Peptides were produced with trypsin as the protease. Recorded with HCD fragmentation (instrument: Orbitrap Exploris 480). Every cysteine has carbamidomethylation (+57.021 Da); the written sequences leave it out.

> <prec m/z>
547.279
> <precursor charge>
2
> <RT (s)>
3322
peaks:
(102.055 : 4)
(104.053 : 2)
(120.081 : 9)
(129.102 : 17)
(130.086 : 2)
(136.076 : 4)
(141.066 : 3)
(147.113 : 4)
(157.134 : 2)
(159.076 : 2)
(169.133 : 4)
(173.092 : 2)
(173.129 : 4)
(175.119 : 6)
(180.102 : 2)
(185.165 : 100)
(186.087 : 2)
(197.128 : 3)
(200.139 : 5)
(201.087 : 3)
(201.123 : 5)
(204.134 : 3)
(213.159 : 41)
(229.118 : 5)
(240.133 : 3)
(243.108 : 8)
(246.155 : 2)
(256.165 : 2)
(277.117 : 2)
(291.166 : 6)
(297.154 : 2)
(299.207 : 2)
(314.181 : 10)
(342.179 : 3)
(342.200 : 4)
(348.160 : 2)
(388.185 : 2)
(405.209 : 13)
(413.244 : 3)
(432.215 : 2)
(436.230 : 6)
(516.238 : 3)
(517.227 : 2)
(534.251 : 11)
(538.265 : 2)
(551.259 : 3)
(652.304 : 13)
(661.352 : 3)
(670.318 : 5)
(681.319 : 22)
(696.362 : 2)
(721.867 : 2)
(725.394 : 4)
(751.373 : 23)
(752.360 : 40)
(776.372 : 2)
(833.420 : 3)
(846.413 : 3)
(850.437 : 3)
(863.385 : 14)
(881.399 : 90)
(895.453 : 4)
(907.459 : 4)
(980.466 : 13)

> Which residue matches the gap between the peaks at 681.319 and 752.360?
A difference of 71.041 is observed; it matches alanine (A), residue mass 71.037.

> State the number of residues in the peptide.
10 residues in total.

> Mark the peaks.
y1 (147.11) | y2 (204.13) | y3 (291.17) | y4 (405.21) | y5 (534.25) | y6 (681.32) | y7 (752.36) | y8 (881.40) | y9 (980.47) | b2 (213.16) | b3 (342.20) | y1-H2O (129.10) | y1-NH3 (130.09) | y4-NH3 (388.19) | y5-H2O (516.24) | y5-NH3 (517.23) | y8-H2O (863.39) | a2 (185.17) | internal-EA-CO (173.09) | internal-EA (201.09) | internal-VE-CO (201.12) | internal-VE (229.12) | internal-FE (277.12) | imm. E (102.06) | imm. F (120.08)

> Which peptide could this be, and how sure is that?
1. LVEAFENSGK 99%

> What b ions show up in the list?
b2 and b3.